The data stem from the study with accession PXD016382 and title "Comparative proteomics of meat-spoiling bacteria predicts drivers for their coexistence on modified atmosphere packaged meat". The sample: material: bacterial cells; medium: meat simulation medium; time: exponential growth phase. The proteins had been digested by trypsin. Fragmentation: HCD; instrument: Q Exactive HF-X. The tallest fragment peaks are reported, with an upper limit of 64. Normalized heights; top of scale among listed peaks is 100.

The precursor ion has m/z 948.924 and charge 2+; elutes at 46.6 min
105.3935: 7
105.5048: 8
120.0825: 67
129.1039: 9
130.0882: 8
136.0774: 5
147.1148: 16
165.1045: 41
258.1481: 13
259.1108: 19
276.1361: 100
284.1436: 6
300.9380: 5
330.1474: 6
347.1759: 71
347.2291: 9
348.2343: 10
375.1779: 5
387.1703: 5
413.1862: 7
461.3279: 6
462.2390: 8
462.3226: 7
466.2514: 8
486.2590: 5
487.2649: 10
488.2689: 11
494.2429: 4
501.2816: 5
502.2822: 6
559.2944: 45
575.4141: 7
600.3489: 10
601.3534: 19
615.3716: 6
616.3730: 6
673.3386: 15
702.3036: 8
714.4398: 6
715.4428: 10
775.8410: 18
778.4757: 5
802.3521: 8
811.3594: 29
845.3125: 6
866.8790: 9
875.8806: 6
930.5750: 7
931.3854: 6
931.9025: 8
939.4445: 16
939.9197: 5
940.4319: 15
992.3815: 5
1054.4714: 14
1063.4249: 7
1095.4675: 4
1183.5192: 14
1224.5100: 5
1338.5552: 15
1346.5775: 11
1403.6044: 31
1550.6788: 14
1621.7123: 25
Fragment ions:
- 120.0825: imm(F)
- 129.1039: y1-H2O+
- 130.0882: y1-NH3+
- 136.0774: imm(Y)
- 147.1148: y1+
- 258.1481: y2-H2O+
- 259.1108: b2-NH3+
- 276.1361: b2+
- 284.1436: internal-PW
- 330.1474: b3-NH3+
- 347.1759: b3+
- 413.1862: internal-PWE
- 462.2390: y3+
- 466.2514: a4+
- 494.2429: b4+
- 559.2944: y4+
- 673.3386: y5+
- 702.3036: y11++
- 775.8410: y12++
- 802.3521: y13-H2O++
- 811.3594: y13++
- 866.8790: y14-NH3++
- 939.4445: y7+
- 939.9197: parent-H2O++
- 1054.4714: y8+
- 1095.4675: b9+
- 1183.5192: y9+
- 1224.5100: b10+
- 1338.5552: b11+
- 1346.5775: y10+
- 1403.6044: y11+
- 1550.6788: y12+
- 1621.7123: y13+
Rank 1: FQAFGYEDHENPWEK
Confidence: secure
Could also be: none
Mods: none
Formula: C88H113N21O27
Share of listed intensity explained: 70%
Precursor neutral mass: 1895.833 Da
Stretches of unproven order: F1-Q2, W13-E14